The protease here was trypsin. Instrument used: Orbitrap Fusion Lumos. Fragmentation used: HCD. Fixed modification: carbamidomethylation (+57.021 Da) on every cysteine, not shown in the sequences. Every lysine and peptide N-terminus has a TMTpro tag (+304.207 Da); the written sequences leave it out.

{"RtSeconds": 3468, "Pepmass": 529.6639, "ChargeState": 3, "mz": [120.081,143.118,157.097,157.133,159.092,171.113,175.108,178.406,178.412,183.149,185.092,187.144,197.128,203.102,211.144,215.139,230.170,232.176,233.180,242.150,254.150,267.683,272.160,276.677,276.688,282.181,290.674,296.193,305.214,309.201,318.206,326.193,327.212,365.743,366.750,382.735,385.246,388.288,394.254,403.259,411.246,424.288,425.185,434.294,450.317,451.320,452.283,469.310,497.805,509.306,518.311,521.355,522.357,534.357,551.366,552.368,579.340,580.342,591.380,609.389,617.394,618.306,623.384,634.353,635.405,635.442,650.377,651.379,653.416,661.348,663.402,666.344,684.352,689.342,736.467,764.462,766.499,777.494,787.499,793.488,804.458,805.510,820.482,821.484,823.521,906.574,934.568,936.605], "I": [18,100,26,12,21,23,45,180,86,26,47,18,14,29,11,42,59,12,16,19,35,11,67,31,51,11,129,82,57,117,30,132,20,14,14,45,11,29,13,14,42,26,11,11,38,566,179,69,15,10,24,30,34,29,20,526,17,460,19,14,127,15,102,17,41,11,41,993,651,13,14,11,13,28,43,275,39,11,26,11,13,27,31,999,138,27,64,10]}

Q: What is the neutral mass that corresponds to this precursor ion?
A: First m/z − 1.00728, then × 3: 1585.970 Da.

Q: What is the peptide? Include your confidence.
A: FQALGITTK - secure, 99%

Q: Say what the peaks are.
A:
120.081	Imm-F
143.118	internal LG-CO
171.113	internal LG
175.108	internal TT-CO
185.092	internal TT-H2O
187.144	internal IT-CO
197.128	internal IT-H2O
203.102	internal TT
215.139	internal IT
242.150	internal ALG
254.150	internal GIT-H2O
267.683	y2-H2O²⁺
272.160	internal GIT
276.688	y2²⁺
305.214	intact tag
318.206	y3-H2O²⁺
327.212	y3²⁺
385.246	internal LGIT
403.259	y5-H2O²⁺
424.288	a1
434.294	y1-NH3
451.320	y1
452.283	b1
534.357	y2-H2O
552.368	y2
580.342	b2
623.384	a3
634.353	b3-NH3
635.405	y3-H2O
651.379	b3
653.416	y3
736.467	a4
764.462	b4
766.499	y4
793.488	a5
804.458	b5-NH3
805.510	y5-H2O
821.484	b5
823.521	y5
906.574	a6
934.568	b6
936.605	y6

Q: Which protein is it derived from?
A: Putative ribosomal protein uL10-like (RPLP0P6, Q8NHW5), residues 138 to 146 (shared; other genes: 1).